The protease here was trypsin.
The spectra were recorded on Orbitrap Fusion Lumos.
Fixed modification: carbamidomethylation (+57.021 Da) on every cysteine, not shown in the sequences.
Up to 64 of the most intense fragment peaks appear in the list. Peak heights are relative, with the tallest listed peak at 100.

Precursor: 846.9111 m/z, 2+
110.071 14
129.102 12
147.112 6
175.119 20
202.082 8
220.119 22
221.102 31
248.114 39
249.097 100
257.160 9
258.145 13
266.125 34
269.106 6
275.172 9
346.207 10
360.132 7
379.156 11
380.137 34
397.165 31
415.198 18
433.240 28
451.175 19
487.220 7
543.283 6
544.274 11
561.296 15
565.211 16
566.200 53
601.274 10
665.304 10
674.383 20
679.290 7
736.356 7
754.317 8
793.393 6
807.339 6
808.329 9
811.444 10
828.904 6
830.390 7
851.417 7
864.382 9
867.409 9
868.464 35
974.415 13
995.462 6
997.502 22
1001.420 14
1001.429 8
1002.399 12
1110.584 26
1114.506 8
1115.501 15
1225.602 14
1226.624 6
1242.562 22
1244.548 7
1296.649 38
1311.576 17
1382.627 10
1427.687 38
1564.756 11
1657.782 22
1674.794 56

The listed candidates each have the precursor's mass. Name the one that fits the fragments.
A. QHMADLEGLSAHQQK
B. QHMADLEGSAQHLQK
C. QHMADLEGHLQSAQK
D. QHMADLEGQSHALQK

Pick C, QHMADLEGHLQSAQK. Matched b and y ions per candidate: 13 for A, 12 for B, 16 for C and 12 for D.

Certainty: 0.99
Annotation: 249.10 b(2)-NH3, 566.20 b(5)-NH3, 248.11 b(2)-H2O, 1427.69 y(13), 1296.65 y(12), 868.46 y(8), 380.14 b(3)-NH3, 266.13 b(2), 397.17 b(3), 433.24 y(4), 1110.58 y(10), 1242.56 b(11)-H2O, 997.50 y(9), 674.38 y(6), 451.18 b(4)-NH3, 565.21 b(5)-H2O, 1115.50 b(10)-NH3, 561.30 y(5), 1225.60 y(11), 110.07 immonium H, 258.15 y(2)-NH3, 129.10 y(1)-H2O, 1002.40 b(9)-NH3, 379.16 b(3)-H2O, 1564.76 y(14), 544.27 y(5)-NH3, 811.44 y(7), 665.30 b(12)-H2O 2+, 346.21 y(3), 275.17 y(2), 257.16 y(2)-H2O, 808.33 b(7)-NH3, 1114.51 b(10)-H2O, 1001.43 b(9)-H2O, 679.29 b(6)-NH3, 147.11 y(1), 807.34 b(7)-H2O, 543.28 y(5)-H2O, 269.11 internal HM